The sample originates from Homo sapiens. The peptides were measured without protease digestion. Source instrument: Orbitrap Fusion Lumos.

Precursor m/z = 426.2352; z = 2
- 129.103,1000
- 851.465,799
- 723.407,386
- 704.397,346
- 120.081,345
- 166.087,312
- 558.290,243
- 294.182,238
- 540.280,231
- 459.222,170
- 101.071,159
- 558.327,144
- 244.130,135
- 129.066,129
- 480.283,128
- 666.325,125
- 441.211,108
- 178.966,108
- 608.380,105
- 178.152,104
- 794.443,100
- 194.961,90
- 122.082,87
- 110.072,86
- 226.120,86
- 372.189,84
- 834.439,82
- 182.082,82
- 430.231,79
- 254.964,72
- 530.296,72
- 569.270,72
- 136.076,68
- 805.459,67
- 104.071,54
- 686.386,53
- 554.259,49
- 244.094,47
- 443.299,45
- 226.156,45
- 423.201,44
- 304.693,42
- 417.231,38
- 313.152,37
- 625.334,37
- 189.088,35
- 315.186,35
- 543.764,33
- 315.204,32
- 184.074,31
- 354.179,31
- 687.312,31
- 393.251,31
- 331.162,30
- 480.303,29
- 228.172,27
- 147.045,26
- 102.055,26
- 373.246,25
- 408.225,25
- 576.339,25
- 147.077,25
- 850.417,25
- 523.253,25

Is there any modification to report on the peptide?
Negative.

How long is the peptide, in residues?
8 residues long.

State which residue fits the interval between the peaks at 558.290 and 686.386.
The step is 128.096; lysine (K) has residue mass 128.095 and matches it.

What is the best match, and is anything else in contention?
GADKSVKF
Posterior probability: 99%

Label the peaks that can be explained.
101.07 a2
120.08 immonium F
129.07 b2
166.09 y1
244.09 b3
294.18 y2
304.69 y5 2+
313.15 internal-DKS-H2O
315.20 internal-KSV
331.16 internal-DKS
354.18 b4-H2O
372.19 b4
393.25 y3
417.23 parent-H2O 2+
430.23 internal-DKSV
441.21 b5-H2O
443.30 internal-KSVK
459.22 b5
480.28 y4
530.30 a6
540.28 b6-H2O
558.29 b6
608.38 y5
686.39 b7
723.41 y6
794.44 y7
851.47 parent

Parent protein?
WD repeat-containing protein 3 (WDR3, Q9UNX4), residues 515 to 522.

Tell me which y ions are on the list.
y1, y2, y3, y4, y5, y6 and y7.

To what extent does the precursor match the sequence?
Using the theoretical m/z of 426.2347, one obtains an error of +1.1 ppm.

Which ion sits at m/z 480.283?
m/z 480.283 is identified as y4, representing the last 4 residues (SVKF), charge 1+.